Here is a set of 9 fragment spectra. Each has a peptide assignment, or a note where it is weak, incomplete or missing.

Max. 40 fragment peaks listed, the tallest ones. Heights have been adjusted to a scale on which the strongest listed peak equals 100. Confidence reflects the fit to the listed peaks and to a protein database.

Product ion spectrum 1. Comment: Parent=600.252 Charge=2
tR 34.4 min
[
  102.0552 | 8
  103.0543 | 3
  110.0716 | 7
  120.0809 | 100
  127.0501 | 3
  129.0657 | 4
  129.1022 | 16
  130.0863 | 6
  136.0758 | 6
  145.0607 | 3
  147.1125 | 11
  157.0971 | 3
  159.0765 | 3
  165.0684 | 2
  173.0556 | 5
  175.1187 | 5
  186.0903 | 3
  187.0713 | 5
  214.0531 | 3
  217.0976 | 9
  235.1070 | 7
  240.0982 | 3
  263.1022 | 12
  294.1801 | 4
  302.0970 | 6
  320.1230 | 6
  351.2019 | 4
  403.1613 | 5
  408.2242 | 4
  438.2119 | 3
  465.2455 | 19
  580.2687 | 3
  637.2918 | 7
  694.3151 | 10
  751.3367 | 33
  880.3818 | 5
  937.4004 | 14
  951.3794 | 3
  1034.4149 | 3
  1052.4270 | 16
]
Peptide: unknown

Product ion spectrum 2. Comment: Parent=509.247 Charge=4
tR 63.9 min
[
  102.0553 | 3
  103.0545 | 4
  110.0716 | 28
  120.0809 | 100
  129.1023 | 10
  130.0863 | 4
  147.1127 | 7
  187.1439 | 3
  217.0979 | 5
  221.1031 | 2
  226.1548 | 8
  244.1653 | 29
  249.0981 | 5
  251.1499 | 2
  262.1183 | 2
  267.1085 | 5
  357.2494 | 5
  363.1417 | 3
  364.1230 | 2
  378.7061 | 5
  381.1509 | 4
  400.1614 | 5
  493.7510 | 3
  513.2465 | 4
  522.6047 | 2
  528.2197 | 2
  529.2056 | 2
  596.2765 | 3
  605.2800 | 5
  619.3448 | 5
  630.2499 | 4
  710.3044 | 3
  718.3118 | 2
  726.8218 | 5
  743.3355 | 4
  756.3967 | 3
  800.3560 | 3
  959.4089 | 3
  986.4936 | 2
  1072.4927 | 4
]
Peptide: unidentified

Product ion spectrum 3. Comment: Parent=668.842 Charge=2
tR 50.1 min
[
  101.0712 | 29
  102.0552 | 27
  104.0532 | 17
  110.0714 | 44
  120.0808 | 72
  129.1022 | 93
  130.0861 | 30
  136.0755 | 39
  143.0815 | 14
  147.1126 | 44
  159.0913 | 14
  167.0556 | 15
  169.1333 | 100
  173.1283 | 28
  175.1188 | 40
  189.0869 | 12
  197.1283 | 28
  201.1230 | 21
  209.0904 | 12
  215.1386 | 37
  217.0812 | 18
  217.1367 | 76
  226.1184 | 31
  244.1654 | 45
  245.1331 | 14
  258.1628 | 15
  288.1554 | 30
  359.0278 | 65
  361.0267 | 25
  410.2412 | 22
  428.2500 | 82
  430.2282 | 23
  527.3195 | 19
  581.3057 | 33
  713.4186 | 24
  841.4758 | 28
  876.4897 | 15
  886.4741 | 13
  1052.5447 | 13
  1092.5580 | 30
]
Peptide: unassigned

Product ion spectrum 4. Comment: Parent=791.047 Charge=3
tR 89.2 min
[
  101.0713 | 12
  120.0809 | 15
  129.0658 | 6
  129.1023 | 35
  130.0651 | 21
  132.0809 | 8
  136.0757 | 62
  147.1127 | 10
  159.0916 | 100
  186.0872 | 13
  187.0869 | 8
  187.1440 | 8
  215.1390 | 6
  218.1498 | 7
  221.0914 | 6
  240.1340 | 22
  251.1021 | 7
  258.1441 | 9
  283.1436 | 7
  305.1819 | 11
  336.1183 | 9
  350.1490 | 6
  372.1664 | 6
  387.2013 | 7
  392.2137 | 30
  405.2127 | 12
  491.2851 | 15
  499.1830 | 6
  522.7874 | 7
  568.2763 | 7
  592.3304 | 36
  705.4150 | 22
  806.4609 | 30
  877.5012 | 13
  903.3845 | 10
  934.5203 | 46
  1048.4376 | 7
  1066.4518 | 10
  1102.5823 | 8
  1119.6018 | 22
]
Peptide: unidentified

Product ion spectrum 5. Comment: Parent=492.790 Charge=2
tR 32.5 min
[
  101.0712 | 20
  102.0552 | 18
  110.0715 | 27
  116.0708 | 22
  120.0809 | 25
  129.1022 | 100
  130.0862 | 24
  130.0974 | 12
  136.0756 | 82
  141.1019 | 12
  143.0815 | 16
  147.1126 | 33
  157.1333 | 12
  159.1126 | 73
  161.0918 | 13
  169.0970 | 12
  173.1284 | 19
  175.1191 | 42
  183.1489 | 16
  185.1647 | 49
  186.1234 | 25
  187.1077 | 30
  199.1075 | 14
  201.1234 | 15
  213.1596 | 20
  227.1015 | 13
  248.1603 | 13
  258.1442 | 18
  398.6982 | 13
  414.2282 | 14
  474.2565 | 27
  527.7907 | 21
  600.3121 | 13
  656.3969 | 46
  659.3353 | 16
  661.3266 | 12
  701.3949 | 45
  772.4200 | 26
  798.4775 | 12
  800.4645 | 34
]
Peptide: SVAAPPTITK
Confidence: highly likely
Modified residues: none | Elemental formula: C44H77N11O14 | Order taken from the database: S1-V2, P5-I8
Peak annotations: 129.1022 -> y1-H2O, 159.1126 -> a2, 656.3969 -> y6, 147.1126 -> y1, 187.1077 -> b2, 130.0862 -> y1-NH3, 258.1442 -> b3, 248.1603 -> y2, 169.0970 -> b2-H2O, 798.4775 -> y8

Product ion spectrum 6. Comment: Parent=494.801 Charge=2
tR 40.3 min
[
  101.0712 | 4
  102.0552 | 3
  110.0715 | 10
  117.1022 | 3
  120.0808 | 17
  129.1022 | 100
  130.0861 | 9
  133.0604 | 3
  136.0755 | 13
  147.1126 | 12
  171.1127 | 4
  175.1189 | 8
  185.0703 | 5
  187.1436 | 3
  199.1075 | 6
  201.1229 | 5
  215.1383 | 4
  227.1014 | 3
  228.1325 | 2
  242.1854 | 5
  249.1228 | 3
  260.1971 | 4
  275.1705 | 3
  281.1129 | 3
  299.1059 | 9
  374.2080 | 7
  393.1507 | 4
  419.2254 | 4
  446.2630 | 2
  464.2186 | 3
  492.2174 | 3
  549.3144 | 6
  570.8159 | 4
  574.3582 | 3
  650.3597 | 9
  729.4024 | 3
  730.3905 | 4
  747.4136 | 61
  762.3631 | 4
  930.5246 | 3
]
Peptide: IKPTFNIR
Confidence: more likely than not
Peak annotations: 747.4136 -> y6, 120.0808 -> immonium F, 650.3597 -> y5, 175.1189 -> y1, 374.2080 -> y6(2+), 549.3144 -> y4, 242.1854 -> b2, 730.3905 -> y6-NH3, 729.4024 -> y6-H2O

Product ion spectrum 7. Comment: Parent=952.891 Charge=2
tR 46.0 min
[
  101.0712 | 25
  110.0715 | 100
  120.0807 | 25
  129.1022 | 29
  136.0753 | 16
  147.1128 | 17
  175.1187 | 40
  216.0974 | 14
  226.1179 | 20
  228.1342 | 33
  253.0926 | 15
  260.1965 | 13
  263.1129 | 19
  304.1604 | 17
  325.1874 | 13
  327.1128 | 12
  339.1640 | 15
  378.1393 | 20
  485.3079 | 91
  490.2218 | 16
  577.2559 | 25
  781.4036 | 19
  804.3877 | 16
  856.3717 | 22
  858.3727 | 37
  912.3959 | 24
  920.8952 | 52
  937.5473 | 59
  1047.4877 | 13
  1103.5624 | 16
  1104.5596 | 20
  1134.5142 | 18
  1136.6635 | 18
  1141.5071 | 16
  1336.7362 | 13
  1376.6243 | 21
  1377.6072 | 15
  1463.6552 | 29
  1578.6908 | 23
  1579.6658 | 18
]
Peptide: no confident match

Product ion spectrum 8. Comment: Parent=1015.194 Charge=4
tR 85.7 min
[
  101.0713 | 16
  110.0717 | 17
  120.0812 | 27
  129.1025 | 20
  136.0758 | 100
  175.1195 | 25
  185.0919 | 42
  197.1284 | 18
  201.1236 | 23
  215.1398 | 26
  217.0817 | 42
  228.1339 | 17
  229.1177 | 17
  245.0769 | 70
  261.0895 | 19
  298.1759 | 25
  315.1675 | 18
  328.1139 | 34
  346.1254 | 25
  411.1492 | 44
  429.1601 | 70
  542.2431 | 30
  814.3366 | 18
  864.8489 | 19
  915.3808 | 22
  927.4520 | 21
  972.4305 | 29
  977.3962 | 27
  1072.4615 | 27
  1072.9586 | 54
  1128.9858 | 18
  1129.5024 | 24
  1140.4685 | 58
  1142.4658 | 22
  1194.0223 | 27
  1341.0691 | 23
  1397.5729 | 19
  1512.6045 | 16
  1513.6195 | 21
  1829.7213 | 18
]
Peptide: unknown

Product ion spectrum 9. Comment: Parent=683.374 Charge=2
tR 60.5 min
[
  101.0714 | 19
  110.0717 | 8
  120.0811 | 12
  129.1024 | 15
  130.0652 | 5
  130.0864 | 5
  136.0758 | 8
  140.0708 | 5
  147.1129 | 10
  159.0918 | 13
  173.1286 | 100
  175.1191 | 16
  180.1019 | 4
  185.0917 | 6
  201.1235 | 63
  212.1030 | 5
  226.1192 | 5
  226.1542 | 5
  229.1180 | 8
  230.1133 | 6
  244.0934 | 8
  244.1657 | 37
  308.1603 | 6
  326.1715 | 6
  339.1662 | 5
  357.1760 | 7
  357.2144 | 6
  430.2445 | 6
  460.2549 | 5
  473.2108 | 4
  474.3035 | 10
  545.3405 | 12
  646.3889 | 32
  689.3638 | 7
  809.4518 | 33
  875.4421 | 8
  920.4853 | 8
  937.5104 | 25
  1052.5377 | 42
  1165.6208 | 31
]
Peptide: no peptide assigned

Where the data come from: Species sampled: Drosophila melanogaster. Protein cleavage by trypsin. Instrument and fragmentation method: Q Exactive, HCD.